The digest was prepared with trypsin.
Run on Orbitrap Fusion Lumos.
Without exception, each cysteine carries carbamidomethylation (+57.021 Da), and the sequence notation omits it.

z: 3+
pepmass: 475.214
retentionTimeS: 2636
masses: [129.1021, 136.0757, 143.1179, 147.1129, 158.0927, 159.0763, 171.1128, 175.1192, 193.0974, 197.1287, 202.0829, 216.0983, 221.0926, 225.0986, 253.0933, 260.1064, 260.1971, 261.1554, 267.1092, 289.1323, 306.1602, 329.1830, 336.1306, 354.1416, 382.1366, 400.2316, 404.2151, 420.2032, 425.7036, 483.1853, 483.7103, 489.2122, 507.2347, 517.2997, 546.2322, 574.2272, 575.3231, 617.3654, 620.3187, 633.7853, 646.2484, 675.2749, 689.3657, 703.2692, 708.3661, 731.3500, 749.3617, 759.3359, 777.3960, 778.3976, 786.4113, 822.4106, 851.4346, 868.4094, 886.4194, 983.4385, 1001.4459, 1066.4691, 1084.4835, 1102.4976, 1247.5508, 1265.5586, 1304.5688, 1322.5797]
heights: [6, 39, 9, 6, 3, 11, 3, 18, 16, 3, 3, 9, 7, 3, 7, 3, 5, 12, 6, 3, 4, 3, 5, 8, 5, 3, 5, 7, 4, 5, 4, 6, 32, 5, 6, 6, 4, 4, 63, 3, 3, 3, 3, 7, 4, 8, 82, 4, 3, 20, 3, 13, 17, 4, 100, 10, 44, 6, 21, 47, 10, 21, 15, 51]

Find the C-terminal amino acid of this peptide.
That is arginine (R).

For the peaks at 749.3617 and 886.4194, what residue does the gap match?
The gap equals 137.0577 and corresponds to histidine (H), which has a residue mass of 137.0589.

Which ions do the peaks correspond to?
175.1192: y1, 306.1602: y2, 420.2032: y3, 507.2347: y4, 620.3187: y5, 749.3617: y6, 886.4194: y7, 1001.4459: y8, 1102.4976: y9, 1265.5586: y10, 1322.5797: y11, 159.0763: b2, 675.2749: b6, 158.0927: y1-NH3, 289.1323: y2-NH3, 731.3500: y6-H2O, 868.4094: y7-H2O, 983.4385: y8-H2O, 1084.4835: y9-H2O, 1247.5508: y10-H2O, 1304.5688: y11-H2O, 193.0974: int. GY-CO, 202.0829: int. SN, 221.0926: int. GY, 225.0986: int. DH-CO, 253.0933: int. DH, 267.1092: int. HE, 336.1306: int. TDH-H2O, 354.1416: int. TDH, 382.1366: int. DHE, 483.1853: int. TDHE, 136.0757: immonium Y

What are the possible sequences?
TGYTDHELSNMR (confidence 99%)

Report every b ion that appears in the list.
b2 and b6.